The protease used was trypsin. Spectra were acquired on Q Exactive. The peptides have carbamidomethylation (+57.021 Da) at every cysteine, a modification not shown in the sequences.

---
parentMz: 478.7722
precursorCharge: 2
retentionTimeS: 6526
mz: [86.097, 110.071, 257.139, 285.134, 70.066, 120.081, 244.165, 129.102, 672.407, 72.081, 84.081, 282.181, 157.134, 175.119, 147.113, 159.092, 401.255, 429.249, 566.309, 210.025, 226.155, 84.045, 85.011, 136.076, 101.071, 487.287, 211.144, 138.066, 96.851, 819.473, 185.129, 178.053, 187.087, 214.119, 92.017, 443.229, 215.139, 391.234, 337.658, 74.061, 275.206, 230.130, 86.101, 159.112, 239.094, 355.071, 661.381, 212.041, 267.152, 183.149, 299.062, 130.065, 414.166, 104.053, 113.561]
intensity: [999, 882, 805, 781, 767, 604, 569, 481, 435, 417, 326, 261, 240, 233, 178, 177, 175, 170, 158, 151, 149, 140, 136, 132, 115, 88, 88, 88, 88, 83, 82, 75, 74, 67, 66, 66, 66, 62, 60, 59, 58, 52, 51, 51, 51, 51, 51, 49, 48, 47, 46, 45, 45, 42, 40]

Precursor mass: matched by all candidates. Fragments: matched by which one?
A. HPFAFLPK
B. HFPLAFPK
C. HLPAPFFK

B, namely HFPLAFPK. For the b and y ions, the match counts are 3 for A, 7 for B and 2 for C.

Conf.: 0.99
Peak assignments: y1 = 147.11; y2 = 244.17; y3 = 391.23; y6 = 672.41; y7 = 819.47; b2 = 285.13; b5 = 566.31; y1-H2O = 129.10; y2-H2O = 226.16; a2 = 257.14; internal LA-CO = 157.13; internal PL-CO = 183.15; internal LA = 185.13; internal PL = 211.14; internal PLA = 282.18; internal FPLA = 429.25; imm(P) = 70.07; imm(K-NH3) = 84.08; imm(L/I) = 86.10; imm(H) = 110.07; imm(F) = 120.08